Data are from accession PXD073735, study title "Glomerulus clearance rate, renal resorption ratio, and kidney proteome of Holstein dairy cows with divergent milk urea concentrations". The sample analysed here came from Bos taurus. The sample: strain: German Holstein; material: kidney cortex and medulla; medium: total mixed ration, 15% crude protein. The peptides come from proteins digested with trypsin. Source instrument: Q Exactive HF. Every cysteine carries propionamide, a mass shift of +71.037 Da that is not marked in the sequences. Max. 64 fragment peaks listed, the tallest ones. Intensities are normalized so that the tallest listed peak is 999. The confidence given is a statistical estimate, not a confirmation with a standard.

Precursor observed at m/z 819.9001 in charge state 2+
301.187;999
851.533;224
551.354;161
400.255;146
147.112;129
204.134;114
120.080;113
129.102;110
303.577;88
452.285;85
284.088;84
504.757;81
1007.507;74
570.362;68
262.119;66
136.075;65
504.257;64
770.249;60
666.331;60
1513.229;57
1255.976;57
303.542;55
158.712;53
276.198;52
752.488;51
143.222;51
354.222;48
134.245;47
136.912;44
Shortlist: {"EGDEDNQPLAGLVPGK": "90%"}
Modified residues: none
Chemical formula: C69H111N19O27
Matched intensity: 64%
Backbone bonds with an ion: 6 of 15
Peak assignments:
301.187;999 <y3>
851.533;224 <y9>
551.354;161 <int PLAGLV>
400.255;146 <y4>
147.112;129 <y1>
204.134;114 <y2>
120.080;113 <?>
129.102;110 <y1-H2O>
303.577;88 <?>
452.285;85 <int PLAGL>
284.088;84 <b3-H2O>
504.757;81 <?>
1007.507;74 <?>
570.362;68 <y6>
262.119;66 <?>
136.075;65 <?>
504.257;64 <?>
770.249;60 <?>
666.331;60 <?>
1513.229;57 <?>
1255.976;57 <?>
303.542;55 <?>
158.712;53 <?>
276.198;52 <?>
752.488;51 <?>
143.222;51 <?>
354.222;48 <?>
134.245;47 <?>
136.912;44 <?>